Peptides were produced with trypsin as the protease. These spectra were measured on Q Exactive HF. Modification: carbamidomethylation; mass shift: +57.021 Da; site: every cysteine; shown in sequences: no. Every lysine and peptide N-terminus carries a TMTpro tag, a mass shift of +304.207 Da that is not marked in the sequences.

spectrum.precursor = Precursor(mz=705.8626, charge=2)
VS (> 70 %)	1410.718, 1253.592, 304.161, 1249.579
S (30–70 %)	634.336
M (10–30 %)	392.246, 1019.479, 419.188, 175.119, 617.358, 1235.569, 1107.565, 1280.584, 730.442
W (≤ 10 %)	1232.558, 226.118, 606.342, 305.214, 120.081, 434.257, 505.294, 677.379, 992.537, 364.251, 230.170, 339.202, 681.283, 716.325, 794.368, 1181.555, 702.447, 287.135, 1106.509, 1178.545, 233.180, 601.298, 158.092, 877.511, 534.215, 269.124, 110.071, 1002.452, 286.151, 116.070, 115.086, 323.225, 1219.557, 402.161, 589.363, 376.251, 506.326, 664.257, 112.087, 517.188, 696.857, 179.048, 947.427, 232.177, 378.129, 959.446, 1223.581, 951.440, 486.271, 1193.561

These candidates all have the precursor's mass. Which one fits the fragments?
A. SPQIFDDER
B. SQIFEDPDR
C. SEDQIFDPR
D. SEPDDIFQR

A; SPQIFDDER. Totals of matched b and y ions: 13 for A, 3 for B, 3 for C and 3 for D.

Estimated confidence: 99%
Ion assignments: [(175.119, "y1"), (304.161, "y2"), (419.188, "y3"), (534.215, "y4"), (681.283, "y5"), (794.368, "y6"), (1019.479, "y8"), (392.246, "b1"), (617.358, "b3"), (730.442, "b4"), (877.511, "b5"), (992.537, "b6"), (1107.565, "b7"), (158.092, "y1-NH3"), (286.151, "y2-H2O"), (287.135, "y2-NH3"), (402.161, "y3-NH3"), (517.188, "y4-NH3"), (664.257, "y5-NH3"), (1002.452, "y8-NH3"), (364.251, "a1"), (589.363, "a3"), (702.447, "a4"), (696.857, "parent-H2O^2+"), (1410.718, "parent"), (339.202, "internal-PQI"), (378.129, "internal-FDD"), (486.271, "internal-PQIF"), (601.298, "internal-PQIFD"), (716.325, "internal-PQIFDD"), (112.087, "imm. R-NH3"), (120.081, "imm. F"), (305.214, "whole tag")]